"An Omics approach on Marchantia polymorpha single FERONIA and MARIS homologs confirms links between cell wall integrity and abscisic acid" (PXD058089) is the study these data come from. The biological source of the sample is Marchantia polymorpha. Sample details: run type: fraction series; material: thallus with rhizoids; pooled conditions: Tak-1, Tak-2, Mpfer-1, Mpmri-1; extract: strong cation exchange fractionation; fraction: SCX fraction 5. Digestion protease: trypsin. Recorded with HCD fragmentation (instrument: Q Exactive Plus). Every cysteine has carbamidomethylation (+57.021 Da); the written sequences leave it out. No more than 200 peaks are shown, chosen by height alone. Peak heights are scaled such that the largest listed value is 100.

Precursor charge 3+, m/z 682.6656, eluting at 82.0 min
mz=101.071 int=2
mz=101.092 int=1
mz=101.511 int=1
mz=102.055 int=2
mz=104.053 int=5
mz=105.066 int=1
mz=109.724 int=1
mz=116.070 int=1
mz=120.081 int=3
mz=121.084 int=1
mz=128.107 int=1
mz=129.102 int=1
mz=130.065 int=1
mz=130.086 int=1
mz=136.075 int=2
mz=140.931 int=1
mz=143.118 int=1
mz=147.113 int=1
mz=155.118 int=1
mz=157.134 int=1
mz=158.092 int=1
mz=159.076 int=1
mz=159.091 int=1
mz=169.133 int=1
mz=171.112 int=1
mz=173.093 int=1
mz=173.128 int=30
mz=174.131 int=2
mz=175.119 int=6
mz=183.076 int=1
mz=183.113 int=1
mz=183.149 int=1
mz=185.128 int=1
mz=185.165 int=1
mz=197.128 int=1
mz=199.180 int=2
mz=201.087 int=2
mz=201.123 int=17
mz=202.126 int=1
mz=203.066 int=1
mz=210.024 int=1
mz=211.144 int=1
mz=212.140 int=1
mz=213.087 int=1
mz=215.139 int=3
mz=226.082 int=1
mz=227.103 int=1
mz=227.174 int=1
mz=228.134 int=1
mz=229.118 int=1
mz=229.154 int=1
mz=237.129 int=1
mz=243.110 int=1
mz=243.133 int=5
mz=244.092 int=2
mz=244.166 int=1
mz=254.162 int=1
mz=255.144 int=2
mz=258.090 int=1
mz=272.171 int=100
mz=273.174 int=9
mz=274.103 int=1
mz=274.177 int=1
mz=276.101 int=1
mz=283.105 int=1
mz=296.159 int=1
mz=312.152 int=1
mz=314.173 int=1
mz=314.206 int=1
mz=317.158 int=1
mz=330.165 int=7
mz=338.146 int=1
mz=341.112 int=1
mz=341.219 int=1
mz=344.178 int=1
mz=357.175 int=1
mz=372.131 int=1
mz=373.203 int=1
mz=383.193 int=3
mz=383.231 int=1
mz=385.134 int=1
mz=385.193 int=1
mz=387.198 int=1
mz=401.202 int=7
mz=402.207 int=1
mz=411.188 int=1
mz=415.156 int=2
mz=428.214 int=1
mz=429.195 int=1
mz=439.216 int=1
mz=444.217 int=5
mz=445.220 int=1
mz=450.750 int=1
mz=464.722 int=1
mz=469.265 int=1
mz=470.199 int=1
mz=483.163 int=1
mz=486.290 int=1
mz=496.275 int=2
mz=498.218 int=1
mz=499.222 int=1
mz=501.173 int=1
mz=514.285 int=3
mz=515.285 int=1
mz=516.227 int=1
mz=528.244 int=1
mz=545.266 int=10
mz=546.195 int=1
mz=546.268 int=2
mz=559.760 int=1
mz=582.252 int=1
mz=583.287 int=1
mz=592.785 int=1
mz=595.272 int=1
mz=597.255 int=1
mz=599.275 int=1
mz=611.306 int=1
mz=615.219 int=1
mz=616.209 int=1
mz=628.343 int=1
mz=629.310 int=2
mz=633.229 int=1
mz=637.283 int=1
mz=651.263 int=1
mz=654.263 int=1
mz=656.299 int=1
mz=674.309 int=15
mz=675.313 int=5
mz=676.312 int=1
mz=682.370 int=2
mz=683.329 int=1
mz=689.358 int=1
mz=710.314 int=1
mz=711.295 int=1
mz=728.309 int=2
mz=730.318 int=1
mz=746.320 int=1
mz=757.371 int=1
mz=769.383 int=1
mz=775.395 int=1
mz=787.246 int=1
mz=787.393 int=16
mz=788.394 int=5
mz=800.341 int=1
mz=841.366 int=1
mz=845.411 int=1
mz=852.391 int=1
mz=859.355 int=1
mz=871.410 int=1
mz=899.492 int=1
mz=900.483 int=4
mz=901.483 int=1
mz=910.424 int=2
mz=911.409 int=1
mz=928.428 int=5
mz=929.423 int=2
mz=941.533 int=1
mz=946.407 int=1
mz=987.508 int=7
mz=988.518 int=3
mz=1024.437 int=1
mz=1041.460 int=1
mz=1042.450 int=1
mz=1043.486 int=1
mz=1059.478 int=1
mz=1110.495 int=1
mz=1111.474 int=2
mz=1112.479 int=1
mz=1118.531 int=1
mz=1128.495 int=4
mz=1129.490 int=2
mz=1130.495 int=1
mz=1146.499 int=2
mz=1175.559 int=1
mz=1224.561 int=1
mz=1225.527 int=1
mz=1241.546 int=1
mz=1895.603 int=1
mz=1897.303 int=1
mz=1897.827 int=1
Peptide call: SIEALDQNGMSIIETGDPR
How sure: 99%
Elemental formula: C84H140N24O33S | Monoisotopic mass: 2044.9735 Da | Mass error: +0.7 ppm | Backbone bonds with an ion: 17 of 18 | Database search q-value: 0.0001 | Observed mass: 2044.975 Da | Residues the ladder does not order: S1-I2
Marked peaks: y2+ = 272.171, a2+ = 173.128, b2+ = 201.123, y7+ = 787.393, y6+ = 674.309, y5+ = 545.266, y2+ isotope = 273.174, b3+ = 330.165, y9+ = 987.508, b4+ = 401.202, y1+ = 175.119, y6+ isotope = 675.313, IE internal = 243.133, y7+ isotope = 788.394, immonium M = 104.053, b9+ = 928.428, y4+ = 444.217, b11-H2O+ = 1128.495, y8+ = 900.483, IE-CO internal = 215.139, y9+ isotope = 988.518, b5+ = 514.285, b4-H2O+ = 383.193, EA internal = 201.087, y2-NH3+ = 255.144, b9-H2O+ = 910.424, b11+ = 1146.499, b6+ = 629.310, b11-H2O+ isotope = 1129.490, II-CO internal = 199.180, immonium E = 102.055, DQNG internal = 415.156, DQ internal = 244.092, y5+ isotope = 546.268, b5-H2O+ = 496.275, b9+ isotope = 929.423, immonium Q = 101.071, a2+ isotope = 174.131, b2+ isotope = 202.126, a5+ = 486.290, y6-H2O+ = 656.299, y7-H2O+ = 769.383, b8+ = 871.410, b10+ = 1059.478, LDQ internal = 357.175, b7+ = 757.371, LD internal = 229.118, b10-NH3+ = 1042.450, b2-H2O+ = 183.113, II internal = 227.174, y2-H2O+ = 254.162, b10-H2O+ = 1041.460, b4+ isotope = 402.207, y8+ isotope = 901.483, IEA-H2O internal = 296.159, GMS-H2O internal = 258.090, y11+ = 1175.559, TGD internal = 274.103, QN internal = 243.110, AL internal = 185.128, SII internal = 314.206, y3+ = 387.198, AL-CO internal = 157.134, EA-H2O internal = 183.076, y4+ isotope = 445.220, ALDQ internal = 428.214, EALD internal = 429.195, b9-NH3+ = 911.409, DP internal = 213.087, b11-H2O+ 2nd isotope = 1130.495, b6-H2O+ = 611.306, y7-H2O++ = 385.193, y5-NH3+ = 528.244, y2+ 2nd isotope = 274.177, y6+ 2nd isotope = 676.312, y1-NH3+ = 158.092, IEA internal = 314.173, EA-CO internal = 173.093, b3-H2O+ = 312.152, IET internal = 344.178, TG internal = 159.076, GMS internal = 276.101, b5+ isotope = 515.285